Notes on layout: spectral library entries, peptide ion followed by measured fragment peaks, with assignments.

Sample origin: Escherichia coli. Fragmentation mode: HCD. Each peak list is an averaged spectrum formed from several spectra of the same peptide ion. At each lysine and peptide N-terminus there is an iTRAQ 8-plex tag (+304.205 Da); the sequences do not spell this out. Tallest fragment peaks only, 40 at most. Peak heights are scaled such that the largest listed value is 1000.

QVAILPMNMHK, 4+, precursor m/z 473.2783
101.0721: 161 <imm Q> | 102.0562: 223 | 104.0541: 138 <imm M> | 110.0725: 753 <imm H> | 136.0770: 156 | 139.0879: 129 |
143.1011: 193 | 145.1010: 249 | 145.1119: 138 | 147.1090: 203 | 153.1106: 720 | 157.1347: 151 |
158.0929: 130 | 163.0993: 137 | 166.1031: 305 | 175.1205: 671 | 201.1078: 215 | 201.1851: 329 |
203.1855: 134 | 205.1921: 147 | 219.1953: 259 | 229.1019: 117 | 259.0953: 572 | 261.1027: 148 |
294.6924: 185 <y2²⁺> | 305.2122: 288 <whole tag> | 343.1460: 272 <int. PMN> | 345.2184: 237 | 405.2781: 115 <a1> | 433.2722: 1000 <b1> |
451.3195: 498 <y1> | 531.2818: 298 <y6²⁺> | 532.3458: 359 <b2> | 588.3846: 262 <y2> | 603.3782: 368 <b3> | 630.3589: 118 |
640.3154: 211 | 657.3211: 135 | 687.3812: 163 | 802.4187: 119
Confidence: almost certain

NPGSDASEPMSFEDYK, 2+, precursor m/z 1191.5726
104.0873: 23 | 107.4165: 23 | 109.5803: 20 | 129.7375: 23 | 139.0874: 31 | 141.0942: 30 |
141.1035: 35 | 143.1013: 30 | 143.1110: 33 | 145.1012: 125 | 145.1111: 43 | 147.1086: 119 |
149.1171: 46 | 163.1114: 32 | 166.4993: 22 | 201.1846: 224 | 203.1847: 29 | 205.1914: 50 |
219.1934: 184 | 221.1949: 36 | 262.5877: 23 | 305.2129: 66 <whole tag> | 320.3630: 25 | 374.2341: 28 |
391.2606: 133 <a1> | 418.2511: 30 | 419.2552: 1000 <b1> | 451.3185: 152 <y1> | 614.3809: 265 <y2> | 729.3994: 42 <y3> |
758.1709: 26 | 775.3852: 48 <b5> | 858.4484: 32 <y4> | 1012.5362: 30 | 1062.5017: 121 <b8> | 1092.5575: 30 <y6> |
1320.6273: 133 <y8> | 1964.8625: 130 | 1965.8915: 39 | 2078.8784: 38
Confidence: almost certain

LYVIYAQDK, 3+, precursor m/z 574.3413
101.0721: 93 <imm Q> | 110.0723: 150 | 129.1032: 66 | 136.0768: 1000 <imm Y> | 139.0877: 109 | 141.0940: 65 |
143.1009: 125 | 145.1014: 130 | 147.1098: 117 | 149.1174: 87 | 160.0886: 75 | 166.1026: 110 |
190.1191: 132 | 201.1844: 289 | 203.1853: 104 | 205.1918: 127 | 207.1144: 79 | 219.1949: 260 |
221.1956: 88 | 223.2024: 107 | 255.0881: 71 | 259.0943: 78 | 305.2113: 195 <whole tag> | 325.1899: 83 |
338.7003: 72 <y3-H2O²⁺> | 376.2498: 74 | 418.2966: 427 <b1> | 447.2867: 103 | 451.3185: 328 <y1> | 546.3563: 192 |
553.3675: 81 <a2> | 566.3467: 193 <y2> | 581.3612: 534 <b2> | 623.3688: 80 | 652.4353: 83 <a3> | 677.3798: 106 <y3-NH3> |
681.4340: 180 | 694.4043: 76 <y3> | 765.4353: 83 <y4> | 793.5150: 212 <b4>
Confidence: almost certain